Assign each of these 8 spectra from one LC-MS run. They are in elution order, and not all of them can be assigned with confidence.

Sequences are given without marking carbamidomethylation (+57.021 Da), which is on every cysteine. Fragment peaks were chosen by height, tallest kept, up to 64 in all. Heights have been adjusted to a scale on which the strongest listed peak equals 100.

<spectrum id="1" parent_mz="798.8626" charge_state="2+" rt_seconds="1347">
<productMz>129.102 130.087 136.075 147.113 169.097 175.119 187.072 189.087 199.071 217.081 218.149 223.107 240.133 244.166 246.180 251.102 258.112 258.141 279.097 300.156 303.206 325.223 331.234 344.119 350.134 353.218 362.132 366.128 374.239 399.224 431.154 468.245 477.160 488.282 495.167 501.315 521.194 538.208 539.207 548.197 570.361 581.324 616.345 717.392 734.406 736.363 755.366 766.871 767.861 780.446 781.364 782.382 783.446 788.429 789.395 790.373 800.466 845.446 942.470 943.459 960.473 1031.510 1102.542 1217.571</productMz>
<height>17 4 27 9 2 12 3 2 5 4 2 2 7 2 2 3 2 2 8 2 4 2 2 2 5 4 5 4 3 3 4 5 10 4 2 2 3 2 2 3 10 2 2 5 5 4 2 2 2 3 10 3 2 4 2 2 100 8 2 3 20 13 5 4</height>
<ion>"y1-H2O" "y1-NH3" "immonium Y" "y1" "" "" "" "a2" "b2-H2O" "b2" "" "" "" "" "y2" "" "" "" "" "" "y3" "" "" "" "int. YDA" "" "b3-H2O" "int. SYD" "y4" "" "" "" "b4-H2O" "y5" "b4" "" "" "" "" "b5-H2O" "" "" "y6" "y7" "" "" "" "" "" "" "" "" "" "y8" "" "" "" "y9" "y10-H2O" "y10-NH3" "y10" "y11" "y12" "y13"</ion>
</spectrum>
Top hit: ESYDAAN(+0.98)GATQNAGVK
Match probability: 0.99

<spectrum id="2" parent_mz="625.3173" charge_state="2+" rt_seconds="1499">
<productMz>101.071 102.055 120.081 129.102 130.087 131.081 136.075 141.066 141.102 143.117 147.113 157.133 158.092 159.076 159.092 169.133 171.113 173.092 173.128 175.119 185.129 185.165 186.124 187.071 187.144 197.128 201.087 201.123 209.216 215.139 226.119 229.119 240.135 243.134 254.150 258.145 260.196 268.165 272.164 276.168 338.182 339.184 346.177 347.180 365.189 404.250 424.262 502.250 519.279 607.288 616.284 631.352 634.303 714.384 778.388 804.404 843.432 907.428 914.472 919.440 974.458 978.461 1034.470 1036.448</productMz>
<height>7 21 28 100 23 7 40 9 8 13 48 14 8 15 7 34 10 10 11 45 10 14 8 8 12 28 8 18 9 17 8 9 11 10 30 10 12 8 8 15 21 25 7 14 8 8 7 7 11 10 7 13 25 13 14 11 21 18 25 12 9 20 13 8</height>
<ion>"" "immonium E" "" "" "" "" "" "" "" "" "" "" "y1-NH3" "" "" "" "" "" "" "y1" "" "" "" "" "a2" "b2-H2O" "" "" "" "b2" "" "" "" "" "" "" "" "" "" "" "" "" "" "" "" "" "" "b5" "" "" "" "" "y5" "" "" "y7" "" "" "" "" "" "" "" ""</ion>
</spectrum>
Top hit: TLTEGIRMDGR with an M+1 precursor
Match probability: 0.70
Competing matches: ALSMNSGNAKEK (0.05)
The fragments do not clearly separate these candidates.

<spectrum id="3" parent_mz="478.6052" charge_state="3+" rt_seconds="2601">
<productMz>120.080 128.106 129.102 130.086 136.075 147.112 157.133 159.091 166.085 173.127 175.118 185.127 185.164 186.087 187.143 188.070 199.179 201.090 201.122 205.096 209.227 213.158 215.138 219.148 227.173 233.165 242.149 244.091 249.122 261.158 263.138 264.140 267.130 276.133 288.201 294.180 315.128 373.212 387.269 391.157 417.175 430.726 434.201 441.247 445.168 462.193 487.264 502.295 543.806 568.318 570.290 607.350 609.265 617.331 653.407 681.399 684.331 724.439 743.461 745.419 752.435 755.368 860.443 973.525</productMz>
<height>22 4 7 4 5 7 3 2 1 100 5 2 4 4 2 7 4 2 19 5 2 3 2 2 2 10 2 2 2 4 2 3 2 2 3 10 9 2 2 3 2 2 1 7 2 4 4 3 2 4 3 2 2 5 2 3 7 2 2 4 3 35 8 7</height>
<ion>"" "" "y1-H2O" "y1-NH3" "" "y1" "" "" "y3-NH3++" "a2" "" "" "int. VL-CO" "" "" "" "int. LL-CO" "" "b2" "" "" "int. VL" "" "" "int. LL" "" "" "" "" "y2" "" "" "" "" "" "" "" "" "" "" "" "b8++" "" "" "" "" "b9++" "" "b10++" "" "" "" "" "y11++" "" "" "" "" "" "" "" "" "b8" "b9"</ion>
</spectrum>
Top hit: TVLESAKMLLSNK
Match probability: 0.98

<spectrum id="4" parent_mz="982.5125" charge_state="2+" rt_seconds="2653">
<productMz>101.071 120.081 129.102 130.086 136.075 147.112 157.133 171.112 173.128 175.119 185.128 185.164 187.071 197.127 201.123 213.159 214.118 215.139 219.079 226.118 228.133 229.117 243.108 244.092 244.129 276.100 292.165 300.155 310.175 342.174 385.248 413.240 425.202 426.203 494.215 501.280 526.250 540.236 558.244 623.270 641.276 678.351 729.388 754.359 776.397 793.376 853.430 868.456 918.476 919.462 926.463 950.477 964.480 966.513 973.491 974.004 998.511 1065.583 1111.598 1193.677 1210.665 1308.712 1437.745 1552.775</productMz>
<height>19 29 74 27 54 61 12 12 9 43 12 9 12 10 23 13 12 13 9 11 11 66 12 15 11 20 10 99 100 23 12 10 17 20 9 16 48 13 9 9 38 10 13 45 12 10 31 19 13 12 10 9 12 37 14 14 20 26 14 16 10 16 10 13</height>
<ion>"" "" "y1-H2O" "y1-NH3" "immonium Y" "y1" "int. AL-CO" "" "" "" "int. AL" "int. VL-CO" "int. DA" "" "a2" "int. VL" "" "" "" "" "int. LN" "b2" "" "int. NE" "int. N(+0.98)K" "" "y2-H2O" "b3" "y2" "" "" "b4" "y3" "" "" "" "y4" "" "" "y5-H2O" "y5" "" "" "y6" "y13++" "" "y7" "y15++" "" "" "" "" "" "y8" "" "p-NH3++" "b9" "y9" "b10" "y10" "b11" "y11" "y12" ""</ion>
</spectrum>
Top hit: IDALNEN(+0.98)KVLVLDTDYK
Match probability: 0.99

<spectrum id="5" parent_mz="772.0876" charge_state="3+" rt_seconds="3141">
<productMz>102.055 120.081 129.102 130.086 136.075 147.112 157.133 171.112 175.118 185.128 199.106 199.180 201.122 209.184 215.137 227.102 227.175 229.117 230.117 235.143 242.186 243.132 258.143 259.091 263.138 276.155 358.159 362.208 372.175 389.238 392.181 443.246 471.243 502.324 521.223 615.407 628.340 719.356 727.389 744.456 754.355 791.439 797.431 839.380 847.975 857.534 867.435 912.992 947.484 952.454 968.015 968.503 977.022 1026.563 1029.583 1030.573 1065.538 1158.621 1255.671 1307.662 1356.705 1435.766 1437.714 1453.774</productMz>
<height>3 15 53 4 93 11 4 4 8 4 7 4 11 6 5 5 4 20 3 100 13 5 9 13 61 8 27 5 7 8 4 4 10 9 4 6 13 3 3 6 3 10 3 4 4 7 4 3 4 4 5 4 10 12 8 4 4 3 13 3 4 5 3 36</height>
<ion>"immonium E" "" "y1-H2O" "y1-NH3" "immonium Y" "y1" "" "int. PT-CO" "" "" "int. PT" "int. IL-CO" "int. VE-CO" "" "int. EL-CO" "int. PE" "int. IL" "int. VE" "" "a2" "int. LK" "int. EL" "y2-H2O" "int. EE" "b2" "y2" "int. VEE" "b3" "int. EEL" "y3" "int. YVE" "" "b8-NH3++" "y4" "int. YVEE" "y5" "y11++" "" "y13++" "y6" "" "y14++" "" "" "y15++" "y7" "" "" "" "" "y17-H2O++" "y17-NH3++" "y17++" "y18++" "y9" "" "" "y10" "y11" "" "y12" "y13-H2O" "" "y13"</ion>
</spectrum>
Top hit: VYVEELKPTPEGN(+0.98)LEILLQ(+0.98)K
Match probability: 0.98

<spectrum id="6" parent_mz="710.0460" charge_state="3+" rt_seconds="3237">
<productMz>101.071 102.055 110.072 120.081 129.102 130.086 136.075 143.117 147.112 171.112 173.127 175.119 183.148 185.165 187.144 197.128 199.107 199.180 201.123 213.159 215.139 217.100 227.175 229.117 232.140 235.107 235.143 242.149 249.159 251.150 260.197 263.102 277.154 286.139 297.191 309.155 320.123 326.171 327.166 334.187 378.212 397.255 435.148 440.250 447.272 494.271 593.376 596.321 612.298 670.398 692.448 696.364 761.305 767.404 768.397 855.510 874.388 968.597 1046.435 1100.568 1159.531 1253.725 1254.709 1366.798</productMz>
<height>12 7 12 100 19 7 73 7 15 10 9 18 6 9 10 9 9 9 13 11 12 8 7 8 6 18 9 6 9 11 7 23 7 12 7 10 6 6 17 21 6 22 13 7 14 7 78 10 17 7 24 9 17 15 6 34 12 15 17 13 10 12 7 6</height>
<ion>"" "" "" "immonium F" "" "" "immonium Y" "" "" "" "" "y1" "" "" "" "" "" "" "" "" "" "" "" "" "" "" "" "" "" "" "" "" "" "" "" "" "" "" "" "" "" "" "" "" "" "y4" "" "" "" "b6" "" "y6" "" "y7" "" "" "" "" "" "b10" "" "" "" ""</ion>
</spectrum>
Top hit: GRPVFLVTDDFLATTGVYR with an M+1 precursor
Match probability: 0.85

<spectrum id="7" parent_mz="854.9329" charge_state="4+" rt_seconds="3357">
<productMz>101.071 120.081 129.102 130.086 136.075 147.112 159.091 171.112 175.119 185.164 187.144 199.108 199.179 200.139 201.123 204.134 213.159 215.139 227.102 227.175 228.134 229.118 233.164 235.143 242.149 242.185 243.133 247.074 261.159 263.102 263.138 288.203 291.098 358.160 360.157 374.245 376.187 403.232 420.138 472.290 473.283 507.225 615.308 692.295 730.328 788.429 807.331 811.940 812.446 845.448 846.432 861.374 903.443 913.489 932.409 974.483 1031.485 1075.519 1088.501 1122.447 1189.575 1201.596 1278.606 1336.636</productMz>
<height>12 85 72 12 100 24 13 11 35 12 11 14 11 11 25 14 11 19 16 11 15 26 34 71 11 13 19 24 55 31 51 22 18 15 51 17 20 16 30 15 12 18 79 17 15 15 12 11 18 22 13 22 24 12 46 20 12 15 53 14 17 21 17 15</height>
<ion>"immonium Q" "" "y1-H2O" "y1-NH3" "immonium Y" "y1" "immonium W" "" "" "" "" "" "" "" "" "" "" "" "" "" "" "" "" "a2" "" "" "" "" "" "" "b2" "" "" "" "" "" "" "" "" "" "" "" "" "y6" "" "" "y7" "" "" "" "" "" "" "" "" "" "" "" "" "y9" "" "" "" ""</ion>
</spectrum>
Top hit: VYVEELKPTPEGNLEILLQKWEN(+0.98)GECAQK with an M+1 precursor
Match probability: 0.40
Competing matches: VYVEELKPTPEGN(+0.98)LEILLQKWEN(+0.98)GECAQK (0.10); VYVEELKPTPEGNLEILLQ(+0.98)KWEN(+0.98)GECAQK (0.05)

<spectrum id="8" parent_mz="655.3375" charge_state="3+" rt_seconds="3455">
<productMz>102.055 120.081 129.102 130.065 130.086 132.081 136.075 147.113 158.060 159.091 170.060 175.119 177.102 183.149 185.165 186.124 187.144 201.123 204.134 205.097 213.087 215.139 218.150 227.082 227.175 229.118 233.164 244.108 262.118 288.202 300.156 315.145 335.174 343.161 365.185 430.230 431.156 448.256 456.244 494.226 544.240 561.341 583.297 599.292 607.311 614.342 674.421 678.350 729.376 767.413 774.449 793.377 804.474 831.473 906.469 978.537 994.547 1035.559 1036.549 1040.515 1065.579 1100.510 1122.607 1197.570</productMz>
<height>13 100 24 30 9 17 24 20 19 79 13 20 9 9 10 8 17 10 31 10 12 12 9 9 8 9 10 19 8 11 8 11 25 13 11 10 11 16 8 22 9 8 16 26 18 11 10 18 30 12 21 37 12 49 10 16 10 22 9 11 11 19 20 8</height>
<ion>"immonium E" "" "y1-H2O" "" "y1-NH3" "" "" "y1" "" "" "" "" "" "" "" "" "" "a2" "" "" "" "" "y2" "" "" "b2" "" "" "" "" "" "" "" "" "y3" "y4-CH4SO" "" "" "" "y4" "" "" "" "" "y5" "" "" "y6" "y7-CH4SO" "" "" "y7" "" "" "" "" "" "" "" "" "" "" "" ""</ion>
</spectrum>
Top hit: LN(+0.98)QIGSLTETLDAIEM(+15.99)AK
Match probability: 0.95

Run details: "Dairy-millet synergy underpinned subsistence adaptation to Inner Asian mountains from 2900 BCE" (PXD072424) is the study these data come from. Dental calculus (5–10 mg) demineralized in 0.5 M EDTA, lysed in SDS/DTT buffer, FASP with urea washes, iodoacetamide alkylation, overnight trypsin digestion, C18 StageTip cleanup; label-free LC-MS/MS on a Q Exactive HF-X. Recorded for this sample: organism: Homo sapiens; material: dental calculus; extract: EDTA demineralization, FASP tryptic digest. Digestion protease: trypsin.